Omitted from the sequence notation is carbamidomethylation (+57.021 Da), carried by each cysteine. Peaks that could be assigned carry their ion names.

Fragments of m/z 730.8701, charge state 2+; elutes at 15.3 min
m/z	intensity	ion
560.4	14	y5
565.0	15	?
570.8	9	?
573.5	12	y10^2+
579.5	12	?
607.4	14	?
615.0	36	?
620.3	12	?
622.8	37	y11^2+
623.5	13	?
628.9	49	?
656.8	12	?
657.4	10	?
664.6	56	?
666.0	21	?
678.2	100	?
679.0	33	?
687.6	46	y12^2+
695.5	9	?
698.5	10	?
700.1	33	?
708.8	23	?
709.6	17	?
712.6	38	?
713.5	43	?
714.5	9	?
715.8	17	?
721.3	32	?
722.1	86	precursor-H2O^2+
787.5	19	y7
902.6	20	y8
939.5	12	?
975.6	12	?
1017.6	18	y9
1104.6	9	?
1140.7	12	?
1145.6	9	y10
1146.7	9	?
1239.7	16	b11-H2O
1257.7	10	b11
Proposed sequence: SQ[Deamidated]VQDDQVRVTGK [0.90]; or SQVQ[Deamidated]DDQVRVTGK [0.05]
These differ only in where the modification sits.
Modifications: deamidation on Q2
Molecular formula: C59H101N19O24
Precursor error: -0.7 ppm
Backbone bonds with an ion: 8 of 12
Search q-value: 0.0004
Protein: Nucleotide-binding protein BSU11020 (yitK, O06746)
Measured neutral mass: 1459.726 Da
Order not shown by the fragments: Q7-V8, R9-T11, G12-K13

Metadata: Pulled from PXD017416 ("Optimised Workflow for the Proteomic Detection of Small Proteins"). The specimen is from Bacillus subtilis subsp. subtilis str. 168. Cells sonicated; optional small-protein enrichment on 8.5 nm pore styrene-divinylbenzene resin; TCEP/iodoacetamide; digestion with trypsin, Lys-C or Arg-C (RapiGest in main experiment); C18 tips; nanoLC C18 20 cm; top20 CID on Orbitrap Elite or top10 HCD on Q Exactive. Digestion enzyme: trypsin. Precursors were fragmented using CID. Fragment masses are of low resolution, good to about 0.5 m/z.